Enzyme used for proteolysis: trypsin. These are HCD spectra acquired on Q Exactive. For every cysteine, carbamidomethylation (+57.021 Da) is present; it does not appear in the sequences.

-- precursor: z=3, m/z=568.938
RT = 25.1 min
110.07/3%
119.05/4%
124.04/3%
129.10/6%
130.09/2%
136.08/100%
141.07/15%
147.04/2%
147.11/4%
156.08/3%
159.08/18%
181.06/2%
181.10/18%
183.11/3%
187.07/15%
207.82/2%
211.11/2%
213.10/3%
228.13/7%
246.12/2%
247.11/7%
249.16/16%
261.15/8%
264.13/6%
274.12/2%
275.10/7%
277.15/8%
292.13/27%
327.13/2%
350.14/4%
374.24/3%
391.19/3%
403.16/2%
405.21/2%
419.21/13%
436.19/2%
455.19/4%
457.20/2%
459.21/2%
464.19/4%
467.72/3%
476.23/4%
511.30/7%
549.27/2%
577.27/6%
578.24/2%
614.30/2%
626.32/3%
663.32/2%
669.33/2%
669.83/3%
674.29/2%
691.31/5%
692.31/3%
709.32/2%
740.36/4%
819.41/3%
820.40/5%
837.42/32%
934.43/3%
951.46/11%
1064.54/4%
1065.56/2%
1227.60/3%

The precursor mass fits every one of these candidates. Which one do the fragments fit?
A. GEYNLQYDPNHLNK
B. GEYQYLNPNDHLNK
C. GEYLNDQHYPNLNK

Best fit: B
How many b and y ions match? 9 for A, 15 for B and 6 for C.

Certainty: firm, 99%
Identified fragments:
110.07  immonium H
129.10  y1-H2O
130.09  y1-NH3
136.08  immonium Y
147.11  y1
159.08  a2
187.07  b2
228.13  int. LN
249.16  int. YL-CO
261.15  y2
264.13  int. YQ-CO
277.15  int. YL
292.13  int. YQ
327.13  int. PND
350.14  b3
374.24  y3
391.19  int. YLN
405.21  int. QYL
419.21  y7^2
455.19  int. YQY
467.72  y8-NH3^2
476.23  y8^2
511.30  y4
577.27  int. PNDHL
614.30  y10^2
626.32  y5
669.33  y11-H2O^2
669.83  y11-NH3^2
691.31  int. PNDHLN
740.36  y6
819.41  y7-H2O
820.40  y7-NH3
837.42  y7
934.43  y8-NH3
951.46  y8
1064.54  y9
1227.60  y10